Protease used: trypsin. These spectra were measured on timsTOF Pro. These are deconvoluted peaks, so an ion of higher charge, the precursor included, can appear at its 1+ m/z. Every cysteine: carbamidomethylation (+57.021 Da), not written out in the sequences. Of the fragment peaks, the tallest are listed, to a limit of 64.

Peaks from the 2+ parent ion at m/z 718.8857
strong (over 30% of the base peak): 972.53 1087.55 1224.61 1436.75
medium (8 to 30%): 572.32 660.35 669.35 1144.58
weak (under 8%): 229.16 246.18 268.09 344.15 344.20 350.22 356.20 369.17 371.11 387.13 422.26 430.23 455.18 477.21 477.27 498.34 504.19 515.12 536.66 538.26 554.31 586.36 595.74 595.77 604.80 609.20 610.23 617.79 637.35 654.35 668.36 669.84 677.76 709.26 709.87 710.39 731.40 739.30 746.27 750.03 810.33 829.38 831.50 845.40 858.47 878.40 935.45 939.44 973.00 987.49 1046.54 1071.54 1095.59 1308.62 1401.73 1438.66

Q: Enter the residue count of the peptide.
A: 13 residues in total.

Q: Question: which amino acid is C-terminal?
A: It is arginine (R).

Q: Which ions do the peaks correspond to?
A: 498.34 y4, 858.47 y7, 972.53 y9, 1087.55 y10, 1224.61 y11, 669.35 y12²⁺, 350.22 b3, 939.44 b9, 660.35 y12-H2O²⁺, 1436.75 precursor

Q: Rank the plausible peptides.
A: VLHDGGCSLPILR
Chance of being right: 99%

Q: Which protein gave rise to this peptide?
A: Latent-transforming growth factor beta-binding protein 4 (Ltbp4, Q8K4G1), residues 411 to 423.

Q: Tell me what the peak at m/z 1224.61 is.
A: It is y11 at m/z 1224.61: the last 11 residues (HDGGCSLPILR), charge 1+.

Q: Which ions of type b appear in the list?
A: b3 and b9.

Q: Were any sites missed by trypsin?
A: Zero.